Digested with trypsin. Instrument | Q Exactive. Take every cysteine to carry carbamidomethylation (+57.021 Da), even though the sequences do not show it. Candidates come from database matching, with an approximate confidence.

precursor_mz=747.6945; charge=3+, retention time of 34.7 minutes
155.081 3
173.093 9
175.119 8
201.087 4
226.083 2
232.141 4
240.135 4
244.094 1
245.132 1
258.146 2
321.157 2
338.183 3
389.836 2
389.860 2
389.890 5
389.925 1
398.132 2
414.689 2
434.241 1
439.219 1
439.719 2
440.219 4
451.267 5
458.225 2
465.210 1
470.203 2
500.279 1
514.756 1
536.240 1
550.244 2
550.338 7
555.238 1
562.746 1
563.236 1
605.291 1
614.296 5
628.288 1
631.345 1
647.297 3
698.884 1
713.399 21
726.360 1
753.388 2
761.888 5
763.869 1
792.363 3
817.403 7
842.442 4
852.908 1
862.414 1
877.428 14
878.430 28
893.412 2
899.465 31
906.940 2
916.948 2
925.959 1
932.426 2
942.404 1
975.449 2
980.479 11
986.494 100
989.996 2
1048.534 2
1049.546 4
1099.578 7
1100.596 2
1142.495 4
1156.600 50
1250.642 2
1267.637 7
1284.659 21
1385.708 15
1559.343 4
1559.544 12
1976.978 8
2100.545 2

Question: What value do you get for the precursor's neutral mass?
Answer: Applying (m/z − 1.00728) × 3 yields 2240.062 Da.

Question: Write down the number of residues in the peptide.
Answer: Number of residues: 19.

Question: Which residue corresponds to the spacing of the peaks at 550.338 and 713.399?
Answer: The residue mass of tyrosine (Y) is 163.063, which matches the gap of 163.061.

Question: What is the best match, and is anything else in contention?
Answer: AEKENM(ox)HTQGISGEYVIYR
Confidence in the match: 99%
Could also be: none

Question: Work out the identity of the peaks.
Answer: y1 175.119, y2 338.183, y3 451.267, y4 550.338, y5 713.399, y6 842.442, y7 899.465, y8 986.494, y9 1099.578, y10 1156.600, y11 1284.659, y12 1385.708, y13^2 761.888, b2 201.087, b4 458.225, b10 1142.495, b11^2 628.288, y2-NH3 321.157, y3-NH3 434.241, y11-NH3 1267.637, y17-CH4SO 1976.978, b4-H2O 440.219, b5-NH3 555.238, b7-CH4SO 792.363, b8-CH4SO 893.412, b8-H2O^2 470.203, b10-H2O^2 562.746, b10-NH3^2 563.236, a2 173.093, precursor-CH4SO^3 726.360, internal EN-H2O 226.083, internal EK-H2O 240.135, internal EN 244.094, internal EK 258.146